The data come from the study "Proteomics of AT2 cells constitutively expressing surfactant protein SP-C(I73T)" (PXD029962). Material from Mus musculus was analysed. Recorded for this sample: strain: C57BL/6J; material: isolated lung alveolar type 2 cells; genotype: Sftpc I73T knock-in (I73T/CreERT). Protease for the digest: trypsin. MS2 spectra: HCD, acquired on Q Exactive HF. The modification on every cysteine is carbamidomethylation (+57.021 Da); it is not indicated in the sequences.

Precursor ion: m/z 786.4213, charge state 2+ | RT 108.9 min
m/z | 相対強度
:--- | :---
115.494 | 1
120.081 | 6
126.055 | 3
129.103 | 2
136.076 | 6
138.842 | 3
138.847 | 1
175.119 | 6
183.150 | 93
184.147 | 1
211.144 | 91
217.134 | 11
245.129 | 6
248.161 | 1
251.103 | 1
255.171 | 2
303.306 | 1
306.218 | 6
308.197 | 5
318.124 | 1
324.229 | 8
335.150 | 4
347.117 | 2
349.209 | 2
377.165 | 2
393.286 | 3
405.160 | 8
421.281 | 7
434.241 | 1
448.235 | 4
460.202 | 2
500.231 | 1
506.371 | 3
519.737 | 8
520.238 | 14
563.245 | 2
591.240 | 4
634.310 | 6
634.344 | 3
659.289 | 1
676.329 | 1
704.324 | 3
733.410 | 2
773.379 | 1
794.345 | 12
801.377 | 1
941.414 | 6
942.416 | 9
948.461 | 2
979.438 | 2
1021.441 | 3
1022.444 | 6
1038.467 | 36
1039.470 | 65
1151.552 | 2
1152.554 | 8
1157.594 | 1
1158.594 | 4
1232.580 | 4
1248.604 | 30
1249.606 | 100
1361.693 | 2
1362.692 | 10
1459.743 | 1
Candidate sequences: {"LPIPLPFCWLCR": "99%"}
Modified residues: only the fixed ones | Molecular formula: C75H114N18O15S2 | Matched intensity: 58% | Bonds covered: 10 of 11 | From protein: Pulmonary surfactant-associated protein B (Sftpb, P50405) | Observed mass: 1570.828 Da | Order not shown by the fragments: L1-P2
Explained peaks: imm. F 120.081, y1 175.119, a2 183.150, b2 211.144, int(PF-CO) 217.134, int(PF) 245.129, b3-H2O 306.218, int(PIP) 308.197, y2-NH3 318.124, b3 324.229, y2 335.150, int(CW) 347.117, a4 393.286, int(PFC) 405.160, b4 421.281, y3 448.235, int(CWL) 460.202, y7^2 519.737, int(PFCW) 591.240, y4 634.310, int(PFCWL) 704.324, y5 794.345, int(PLPFCW) 801.377, y6 941.414, y7-NH3 1021.441, y7 1038.467, y8 1151.552, y9 1248.604, y10 1361.693